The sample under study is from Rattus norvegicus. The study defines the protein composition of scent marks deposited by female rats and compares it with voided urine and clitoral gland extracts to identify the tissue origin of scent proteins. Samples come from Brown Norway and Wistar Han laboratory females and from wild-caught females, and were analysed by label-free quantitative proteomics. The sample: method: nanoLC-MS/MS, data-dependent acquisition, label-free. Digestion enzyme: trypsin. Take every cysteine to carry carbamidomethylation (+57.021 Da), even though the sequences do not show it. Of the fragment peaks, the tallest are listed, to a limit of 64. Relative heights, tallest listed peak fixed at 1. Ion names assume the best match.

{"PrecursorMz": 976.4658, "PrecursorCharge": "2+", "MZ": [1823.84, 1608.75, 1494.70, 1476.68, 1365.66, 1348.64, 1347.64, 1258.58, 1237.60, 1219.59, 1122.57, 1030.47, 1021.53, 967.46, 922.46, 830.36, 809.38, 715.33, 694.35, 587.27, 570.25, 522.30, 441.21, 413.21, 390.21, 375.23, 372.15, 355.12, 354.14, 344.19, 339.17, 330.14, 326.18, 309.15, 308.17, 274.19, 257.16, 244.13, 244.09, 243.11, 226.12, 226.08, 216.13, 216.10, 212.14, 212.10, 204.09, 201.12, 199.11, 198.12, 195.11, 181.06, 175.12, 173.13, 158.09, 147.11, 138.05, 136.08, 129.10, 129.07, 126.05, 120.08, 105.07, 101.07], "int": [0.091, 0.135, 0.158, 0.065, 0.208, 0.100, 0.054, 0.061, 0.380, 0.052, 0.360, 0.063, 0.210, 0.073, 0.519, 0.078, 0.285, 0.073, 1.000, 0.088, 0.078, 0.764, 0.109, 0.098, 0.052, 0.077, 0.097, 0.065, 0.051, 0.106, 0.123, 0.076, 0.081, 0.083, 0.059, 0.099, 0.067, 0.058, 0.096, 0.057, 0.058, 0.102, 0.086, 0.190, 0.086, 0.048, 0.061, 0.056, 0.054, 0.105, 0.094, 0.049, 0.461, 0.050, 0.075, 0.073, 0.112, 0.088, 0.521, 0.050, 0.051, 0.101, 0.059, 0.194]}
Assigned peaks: 101.07 imm. Q | 120.08 imm. F | 158.09 y1-NH3 | 173.13 int(TV-CO) | 175.12 y1 | 198.12 b2-H2O | 199.11 b2-NH3 | 201.12 int(TV) | 216.10 int(SQ) | 216.13 b2 | 226.08 int(NE-H2O) | 243.11 int(QN) | 244.09 int(NE) | 257.16 y2-NH3 | 274.19 y2 | 326.18 b3-H2O | 330.14 int(SQN) | 344.19 b3 | 354.14 int(QNE-H2O) | 372.15 int(QNE) | 375.23 y3 | 441.21 b4-NH3 | 522.30 y4 | 570.25 b5-NH3 | 587.27 b5 | 694.35 y6 | 715.33 b6 | 809.38 y7 | 830.36 b7 | 922.46 y8 | 967.46 p-H2O^2+ | 1021.53 y9 | 1030.47 b9 | 1122.57 y10 | 1219.59 y11-H2O | 1237.60 y11 | 1258.58 b11 | 1347.64 y12-H2O | 1348.64 y12-NH3 | 1365.66 y12 | 1476.68 y13-H2O | 1494.70 y13 | 1608.75 y14 | 1823.84 y16
Candidate sequences:
1) KSQNEQDTVLDGDFTVR	very high
Chemical formula: C81H130N24O32
Calculated mass: 1950.9283 Da
Error: -5.8 ppm
Protein match: Inter alpha-trypsin inhibitor, heavy chain 4 (Itih4, F7EYF5)
Residues: 224-240
Species: Rattus norvegicus
Precursor neutral mass: 1950.917 Da
Residues the ladder does not order: G12-D13